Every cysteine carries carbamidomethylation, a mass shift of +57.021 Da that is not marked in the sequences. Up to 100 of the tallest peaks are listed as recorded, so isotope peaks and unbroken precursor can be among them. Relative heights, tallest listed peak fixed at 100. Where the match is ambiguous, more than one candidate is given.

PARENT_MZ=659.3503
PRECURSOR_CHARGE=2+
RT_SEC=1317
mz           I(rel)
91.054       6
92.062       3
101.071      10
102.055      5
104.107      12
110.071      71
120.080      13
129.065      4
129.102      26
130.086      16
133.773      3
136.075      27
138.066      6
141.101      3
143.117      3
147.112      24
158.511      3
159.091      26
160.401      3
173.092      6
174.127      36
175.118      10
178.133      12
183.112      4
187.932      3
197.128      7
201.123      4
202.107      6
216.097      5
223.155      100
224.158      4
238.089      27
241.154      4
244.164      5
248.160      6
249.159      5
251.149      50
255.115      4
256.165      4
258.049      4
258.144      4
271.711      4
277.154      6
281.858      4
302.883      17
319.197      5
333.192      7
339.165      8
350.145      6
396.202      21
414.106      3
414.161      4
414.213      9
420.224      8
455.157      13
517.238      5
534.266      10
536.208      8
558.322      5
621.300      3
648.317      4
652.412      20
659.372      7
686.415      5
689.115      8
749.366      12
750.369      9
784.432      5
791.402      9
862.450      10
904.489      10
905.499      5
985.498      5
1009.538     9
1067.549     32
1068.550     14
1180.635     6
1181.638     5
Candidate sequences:
  HIYLSGINSWK (confidence 99%)
Modified residues: none; Chemical formula: C62H92N16O16; Precursor error: -1.3 ppm; Bonds covered: 8 of 10; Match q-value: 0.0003; Neutral mass: 1316.686 Da; Residues whose order the peaks leave open: S5-I7
Annotation: 223.155 = a2; 110.071 = Imm-H; 251.149 = b2; 1067.549 = y9; 136.075 = Imm-Y; 159.091 = Imm-W; 129.102 = y1-H2O; 147.112 = y1; 396.202 = y7(2+); 130.086 = y1-NH3; 1068.550 = y9 iso1; 534.266 = y4; 904.489 = y8; 791.402 = y7; 414.213 = b3; 420.224 = y3; 333.192 = y2; 277.154 = internal-IY; 1180.635 = y10; 1181.638 = y10 iso1; 249.159 = internal-IY-CO; 517.238 = y4-NH3; 985.498 = b9; 905.499 = y8 iso1; 784.432 = b7; 258.144 = internal-LSG; 183.112 = internal-LS-H2O; 224.158 = a2 iso1; 201.123 = internal-LS

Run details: The specimen is from Mus musculus. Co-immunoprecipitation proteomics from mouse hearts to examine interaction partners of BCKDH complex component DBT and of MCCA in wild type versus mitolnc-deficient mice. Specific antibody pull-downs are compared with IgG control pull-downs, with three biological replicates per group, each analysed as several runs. Recorded for this sample: genotype: wild type; treatment: IgG control pull-down. The peptides come from proteins digested with trypsin. Instrument = Q Exactive; fragmentation = HCD.